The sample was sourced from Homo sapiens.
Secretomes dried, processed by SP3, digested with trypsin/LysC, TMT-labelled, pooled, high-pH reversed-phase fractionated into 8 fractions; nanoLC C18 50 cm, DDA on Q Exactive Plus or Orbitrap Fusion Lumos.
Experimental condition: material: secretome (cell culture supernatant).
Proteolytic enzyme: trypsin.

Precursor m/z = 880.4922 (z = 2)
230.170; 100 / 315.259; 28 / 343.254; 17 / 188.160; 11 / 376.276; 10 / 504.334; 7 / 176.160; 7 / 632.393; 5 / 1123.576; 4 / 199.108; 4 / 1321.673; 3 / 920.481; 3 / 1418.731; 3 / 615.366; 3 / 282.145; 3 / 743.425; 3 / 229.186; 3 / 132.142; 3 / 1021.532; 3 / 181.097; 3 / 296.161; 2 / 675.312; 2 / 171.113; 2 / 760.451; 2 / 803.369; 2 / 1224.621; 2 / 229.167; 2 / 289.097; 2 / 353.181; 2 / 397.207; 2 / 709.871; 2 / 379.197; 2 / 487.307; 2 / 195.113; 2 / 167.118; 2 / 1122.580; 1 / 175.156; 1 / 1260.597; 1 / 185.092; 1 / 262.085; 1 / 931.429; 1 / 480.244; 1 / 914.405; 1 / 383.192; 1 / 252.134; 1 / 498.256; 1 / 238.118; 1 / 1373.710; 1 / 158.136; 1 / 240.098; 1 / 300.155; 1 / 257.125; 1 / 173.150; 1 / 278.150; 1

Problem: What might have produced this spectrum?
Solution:
* [+229.1629]-LPPTTTC[+57.0215]QQQK[+229.1629] 0.99

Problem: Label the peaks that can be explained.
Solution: whole tag = 230.170; internal PPT-H2O = 278.150; internal PTT-H2O = 282.145; internal PPT = 296.161; internal PTT = 300.155; a_1 = 315.259; b_1 = 343.254; y_1 = 376.276; internal PPTT = 397.207; y_2-NH3 = 487.307; internal PPTTT = 498.256; y_2 = 504.334; y_3-NH3 = 615.366; y_3 = 632.393; y_4-NH3 = 743.425; y_4 = 760.451; y_5 = 920.481; y_6 = 1021.532; y_7 = 1122.580

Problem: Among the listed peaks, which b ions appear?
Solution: b1.

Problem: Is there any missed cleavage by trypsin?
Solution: Zero missed sites.

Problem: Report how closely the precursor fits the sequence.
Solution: Theoretical m/z 880.4925; mass error -0.3 ppm.